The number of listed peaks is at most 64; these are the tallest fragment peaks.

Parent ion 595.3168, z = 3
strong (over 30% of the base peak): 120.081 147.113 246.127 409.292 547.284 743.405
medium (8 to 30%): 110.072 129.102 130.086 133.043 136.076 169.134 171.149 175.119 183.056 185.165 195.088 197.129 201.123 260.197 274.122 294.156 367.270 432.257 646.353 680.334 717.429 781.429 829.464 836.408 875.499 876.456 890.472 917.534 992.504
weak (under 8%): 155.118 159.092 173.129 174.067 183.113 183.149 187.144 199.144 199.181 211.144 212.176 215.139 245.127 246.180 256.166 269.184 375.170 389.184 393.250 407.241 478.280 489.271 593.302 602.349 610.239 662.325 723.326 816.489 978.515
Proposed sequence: GHVLADSLTFPVN[Deamidated]GISR (confidence 99%)
Mods: deamidation on N13
Calculated mass: 1782.9264 Da
Precursor error: +1.2 ppm
Bonds covered: 12 of 16
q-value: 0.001
Identified fragments: 110.072 (imm H), 120.081 (imm F), 175.119 (y1), 195.088 (b2), 245.127 (y2-17), 294.156 (b3), 407.241 (b4), 432.257 (y4), 478.280 (b5), 547.284 (y5), 593.302 (b6), 646.353 (y6), 662.325 (b7-18), 680.334 (b7), 743.405 (y7), 876.456 (b9-18), 890.472 (y8)

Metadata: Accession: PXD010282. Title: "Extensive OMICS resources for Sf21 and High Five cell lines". The study's record names Spodoptera frugiperda and Trichoplusia ni. Sample conditions: strain: Sf21; material: cells; extract: tryptic peptides, high pH reversed-phase prefractionated; method: MaxQuant Andromeda peak list, HCD FTMS. Enzyme used for proteolysis: trypsin. Note that fragments of known charge are reported as if singly charged.